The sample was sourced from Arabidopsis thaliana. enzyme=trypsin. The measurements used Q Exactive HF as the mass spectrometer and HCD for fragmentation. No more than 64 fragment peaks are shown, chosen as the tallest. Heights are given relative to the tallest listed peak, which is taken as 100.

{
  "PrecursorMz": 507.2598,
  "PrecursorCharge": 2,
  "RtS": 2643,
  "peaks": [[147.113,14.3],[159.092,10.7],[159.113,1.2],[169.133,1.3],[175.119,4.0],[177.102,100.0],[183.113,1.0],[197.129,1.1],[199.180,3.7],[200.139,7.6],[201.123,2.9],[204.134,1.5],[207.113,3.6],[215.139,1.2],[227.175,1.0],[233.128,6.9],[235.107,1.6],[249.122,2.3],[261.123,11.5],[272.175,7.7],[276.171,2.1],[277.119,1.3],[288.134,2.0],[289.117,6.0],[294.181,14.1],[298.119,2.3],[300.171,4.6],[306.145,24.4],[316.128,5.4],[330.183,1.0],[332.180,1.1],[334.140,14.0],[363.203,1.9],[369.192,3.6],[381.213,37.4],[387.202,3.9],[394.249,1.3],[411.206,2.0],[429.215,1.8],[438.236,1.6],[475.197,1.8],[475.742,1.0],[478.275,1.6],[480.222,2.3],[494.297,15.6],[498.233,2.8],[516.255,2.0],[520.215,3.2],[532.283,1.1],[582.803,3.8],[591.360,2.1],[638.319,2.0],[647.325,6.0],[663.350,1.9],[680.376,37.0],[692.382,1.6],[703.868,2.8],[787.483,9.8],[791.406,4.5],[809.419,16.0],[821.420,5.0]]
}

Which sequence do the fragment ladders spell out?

Precursor record: m/z 507.2598 | charge 2+ | neutral mass 1012.505 Da.

y ladder as read from the C-terminus, with water plus a proton (19.018) as the base:
y1 147.113: +128.095 = K
y2 294.181: +147.068 = F
y3 381.213: +87.032 = S
y4 494.297: +113.084 = L/I
y5 680.376: +186.079 = W
y6 809.419: +129.043 = E
End of the y ladder to MH+: 204.09 = F with the terminal +57.02

b series, reading in from the N-terminus, initial value a proton (1.007):
b2 334.140: +333.133 = a gap that fits F + W, or M(+15.99) + W (order open)
b3 520.215: +186.075 = W

Matched to (cam)-FEWISFK, 1012.502 Da calc. The steps do not tell L from I, so the letters chosen there are not shown by the ladders.

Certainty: probable
Marked peaks:
147.113,y1
159.092,imm(W)
177.102,a1
183.113,int(IS-H2O)
201.123,int(IS)
207.113,int(SF-CO)
235.107,int(SF)
272.175,int(WI-CO)
276.171,y2-H2O
294.181,y2
300.171,int(WI)
306.145,a2
316.128,b2-H2O
332.180,y5-NH3 2+
334.140,b2
363.203,y3-H2O
369.192,int(WIS-H2O)
381.213,y3
387.202,int(WIS)
429.215,int(EWI)
494.297,y4
520.215,b3
663.350,y5-NH3
680.376,y5
791.406,y6-H2O
809.419,y6